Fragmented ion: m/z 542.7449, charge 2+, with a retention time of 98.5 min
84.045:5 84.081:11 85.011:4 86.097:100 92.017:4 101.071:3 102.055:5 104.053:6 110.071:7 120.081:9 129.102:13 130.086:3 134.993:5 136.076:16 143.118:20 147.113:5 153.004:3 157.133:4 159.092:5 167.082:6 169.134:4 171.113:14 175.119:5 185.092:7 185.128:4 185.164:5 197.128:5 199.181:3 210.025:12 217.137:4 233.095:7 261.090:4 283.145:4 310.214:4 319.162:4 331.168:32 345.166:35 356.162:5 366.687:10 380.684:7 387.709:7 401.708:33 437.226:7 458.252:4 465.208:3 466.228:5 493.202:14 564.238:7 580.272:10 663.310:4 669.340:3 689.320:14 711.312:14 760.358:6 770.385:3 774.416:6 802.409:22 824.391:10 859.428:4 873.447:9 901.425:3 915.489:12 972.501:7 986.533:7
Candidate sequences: {"EMLMNFGDK": "99%"}
Modifications: none | Calculated mass: 1083.4729 Da | Precursor mass error: +2.2 ppm | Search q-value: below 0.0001 | Measured neutral mass: 1083.475 Da | Residues whose order the peaks leave open: E1-M2, G7-D8
Peaks accounted for: 84.045 = Imm-E-H2O, 84.081 = Imm-K-NH3, 86.097 = Imm-L/I, 102.055 = a1, 104.053 = Imm-M, 120.081 = Imm-F, 129.102 = y1-H2O, 130.086 = y1-NH3, 147.113 = y1, 233.095 = a2, 261.090 = b2, 319.162 = y3, 356.162 = y6++, 466.228 = y4, 580.272 = y5, 711.312 = y6, 824.391 = y7

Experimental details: Sample: Drosophila melanogaster. The sample: material: whole larvae lysate; extract: anti-Myc immunoprecipitation. The protease here was trypsin. Data were collected on Q Exactive.